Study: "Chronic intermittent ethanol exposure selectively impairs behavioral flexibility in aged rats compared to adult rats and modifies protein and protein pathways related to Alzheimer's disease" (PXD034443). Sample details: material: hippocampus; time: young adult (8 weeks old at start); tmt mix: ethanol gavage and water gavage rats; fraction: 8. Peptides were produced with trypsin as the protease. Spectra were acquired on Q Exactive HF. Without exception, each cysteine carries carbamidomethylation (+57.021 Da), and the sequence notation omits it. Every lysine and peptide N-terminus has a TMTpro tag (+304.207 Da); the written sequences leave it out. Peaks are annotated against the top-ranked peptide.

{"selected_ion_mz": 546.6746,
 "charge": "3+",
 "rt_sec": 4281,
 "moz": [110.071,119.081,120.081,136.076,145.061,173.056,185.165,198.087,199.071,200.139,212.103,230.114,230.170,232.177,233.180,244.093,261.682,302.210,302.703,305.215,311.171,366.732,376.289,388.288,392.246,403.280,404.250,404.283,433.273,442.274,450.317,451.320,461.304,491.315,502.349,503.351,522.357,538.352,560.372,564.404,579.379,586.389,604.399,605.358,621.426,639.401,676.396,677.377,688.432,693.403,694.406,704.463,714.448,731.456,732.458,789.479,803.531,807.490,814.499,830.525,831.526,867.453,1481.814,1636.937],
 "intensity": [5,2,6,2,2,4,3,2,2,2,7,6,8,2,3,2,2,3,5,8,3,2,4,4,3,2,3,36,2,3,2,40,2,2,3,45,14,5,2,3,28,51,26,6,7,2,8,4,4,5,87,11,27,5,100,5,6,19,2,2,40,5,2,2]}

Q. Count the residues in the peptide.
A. Residues: 10.

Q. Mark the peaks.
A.
* 145.061 = internal N(+0.98)G-CO
* 173.056 = internal N(+0.98)G
* 212.103 = internal TQ-H2O
* 230.114 = internal TQ
* 244.093 = internal N(+0.98)GA
* 261.682 = y2²⁺
* 305.215 = tag ion
* 376.289 = a1
* 404.250 = y5²⁺
* 404.283 = b1
* 451.320 = y1
* 503.351 = b2
* 522.357 = y2
* 579.379 = y3
* 586.389 = b3-H2O
* 604.399 = b3
* 676.396 = y4-H2O
* 677.377 = y4-NH3
* 694.406 = y4
* 704.463 = a4
* 714.448 = b4-H2O
* 732.458 = b4
* 803.531 = a5
* 807.490 = y5
* 814.499 = b5-NH3
* 831.526 = b5

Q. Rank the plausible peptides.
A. VVTQVIN(+0.98)GAK
Estimated confidence: 99%

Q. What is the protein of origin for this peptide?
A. Neurexin-3 (Nrxn3, Q07310), residues 979 to 988 (other genes whose proteins hold it: 1).